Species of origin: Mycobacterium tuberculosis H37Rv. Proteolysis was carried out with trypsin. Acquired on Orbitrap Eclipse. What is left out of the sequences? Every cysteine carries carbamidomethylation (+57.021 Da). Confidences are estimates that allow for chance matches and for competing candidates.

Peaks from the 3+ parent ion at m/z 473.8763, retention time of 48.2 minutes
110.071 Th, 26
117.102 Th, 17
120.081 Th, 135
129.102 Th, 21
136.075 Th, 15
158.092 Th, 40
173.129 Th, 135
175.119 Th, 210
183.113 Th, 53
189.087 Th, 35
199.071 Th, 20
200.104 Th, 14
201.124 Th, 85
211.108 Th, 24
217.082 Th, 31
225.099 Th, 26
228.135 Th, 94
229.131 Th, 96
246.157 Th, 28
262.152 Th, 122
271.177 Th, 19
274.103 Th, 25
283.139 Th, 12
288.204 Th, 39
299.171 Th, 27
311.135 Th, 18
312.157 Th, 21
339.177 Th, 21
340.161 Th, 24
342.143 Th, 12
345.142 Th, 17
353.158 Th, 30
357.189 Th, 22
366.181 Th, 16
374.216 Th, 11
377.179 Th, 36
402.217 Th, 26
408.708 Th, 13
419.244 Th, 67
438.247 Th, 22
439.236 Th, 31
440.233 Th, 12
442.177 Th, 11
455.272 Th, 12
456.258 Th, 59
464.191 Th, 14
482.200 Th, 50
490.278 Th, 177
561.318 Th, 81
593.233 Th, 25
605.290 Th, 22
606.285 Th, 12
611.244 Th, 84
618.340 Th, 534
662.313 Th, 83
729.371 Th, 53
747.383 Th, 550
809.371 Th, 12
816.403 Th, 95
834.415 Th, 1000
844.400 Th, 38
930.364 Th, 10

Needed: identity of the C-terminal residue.
Arginine (R).

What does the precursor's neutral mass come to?
1418.607 Da [(m/z − 1.00728) × 3].

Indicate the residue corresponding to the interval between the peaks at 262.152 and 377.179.
They sit 115.027 apart, and that matches aspartate (D) (residue mass 115.027).

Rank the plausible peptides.
HSGAEEFGDIDSR, probability 99%

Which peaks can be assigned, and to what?
110.07 = Imm-H | 120.08 = Imm-F | 158.09 = y1-NH3 | 175.12 = y1 | 225.10 = b2 | 262.15 = y2 | 353.16 = b4 | 377.18 = y3 | 464.19 = b5-H2O | 482.20 = b5 | 593.23 = b6-H2O | 605.29 = y5 | 611.24 = b6 | 662.31 = y6 | 930.36 = b9
Likely interfering peptide: ISEGAAMIR (2+), giving 201.12 = b2 | 288.20 = y2 | 419.24 = y3 | 490.28 = y4 | 561.32 = y5 | 618.34 = y6 | 747.38 = y7 | 834.42 = y8